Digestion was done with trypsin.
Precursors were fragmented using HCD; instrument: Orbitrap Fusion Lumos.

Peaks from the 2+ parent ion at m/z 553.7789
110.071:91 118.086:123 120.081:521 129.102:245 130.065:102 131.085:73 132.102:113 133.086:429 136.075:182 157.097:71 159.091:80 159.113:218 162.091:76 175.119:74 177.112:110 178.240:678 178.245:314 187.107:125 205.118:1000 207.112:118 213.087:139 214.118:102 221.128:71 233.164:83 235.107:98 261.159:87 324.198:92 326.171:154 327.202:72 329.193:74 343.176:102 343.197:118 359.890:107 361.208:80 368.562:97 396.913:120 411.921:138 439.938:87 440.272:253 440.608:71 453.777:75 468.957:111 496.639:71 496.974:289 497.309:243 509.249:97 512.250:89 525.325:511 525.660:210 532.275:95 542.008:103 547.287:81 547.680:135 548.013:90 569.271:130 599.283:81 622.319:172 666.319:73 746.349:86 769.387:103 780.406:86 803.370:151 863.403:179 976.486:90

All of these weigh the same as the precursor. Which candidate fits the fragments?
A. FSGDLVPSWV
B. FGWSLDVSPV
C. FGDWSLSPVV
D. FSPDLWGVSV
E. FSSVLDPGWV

D fits best. b and y ions matched to peaks: 2 for A, 1 for B, 1 for C, 7 for D and 2 for E.

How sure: firm
Fragment assignments: 118.09 y1, 120.08 imm. F, 159.09 imm. W, 187.11 y2-H2O, 205.12 y2, 207.11 a2, 235.11 b2, 326.17 int. PDL, 343.18 int. WGV, 343.20 y4-H2O, 361.21 y4, 512.25 int. PDLW, 547.29 y5, 569.27 int. PDLWG, 746.35 b6, 803.37 b7